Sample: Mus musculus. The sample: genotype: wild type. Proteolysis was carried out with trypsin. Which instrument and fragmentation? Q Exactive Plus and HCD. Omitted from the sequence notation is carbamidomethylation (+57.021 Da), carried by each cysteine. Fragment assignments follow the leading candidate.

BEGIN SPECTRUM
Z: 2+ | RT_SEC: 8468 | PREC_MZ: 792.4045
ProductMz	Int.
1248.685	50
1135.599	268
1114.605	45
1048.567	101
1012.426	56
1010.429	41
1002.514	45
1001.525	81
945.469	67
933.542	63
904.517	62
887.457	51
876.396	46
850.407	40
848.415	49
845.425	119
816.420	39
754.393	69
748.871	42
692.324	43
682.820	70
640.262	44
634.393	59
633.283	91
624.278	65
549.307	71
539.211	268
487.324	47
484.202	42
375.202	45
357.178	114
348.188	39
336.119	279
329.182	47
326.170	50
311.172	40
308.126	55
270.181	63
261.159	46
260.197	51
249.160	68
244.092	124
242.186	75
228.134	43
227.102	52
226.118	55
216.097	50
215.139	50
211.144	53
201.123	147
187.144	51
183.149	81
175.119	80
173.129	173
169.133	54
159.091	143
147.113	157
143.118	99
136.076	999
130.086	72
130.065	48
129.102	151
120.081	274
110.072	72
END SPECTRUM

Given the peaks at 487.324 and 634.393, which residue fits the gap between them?
A gap of 147.069 fits phenylalanine (F), residue mass 147.068.

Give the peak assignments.
147.113  y1
260.197  y2
487.324  y4
634.393  y5
933.542  y8
1048.567  y9
1135.599  y10
1248.685  y11
336.119  b3
129.102  y1-18
130.086  y1-17
242.186  y2-18
308.126  a3
173.129  int(IS-28)
201.123  int(IS)
228.134  int(QV)
261.159  int(LF)
375.202  int(FQV)
120.081  immonium F
136.076  immonium Y

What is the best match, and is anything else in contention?
DGYISN(deam)GELFQVLK
Est. probability: 99%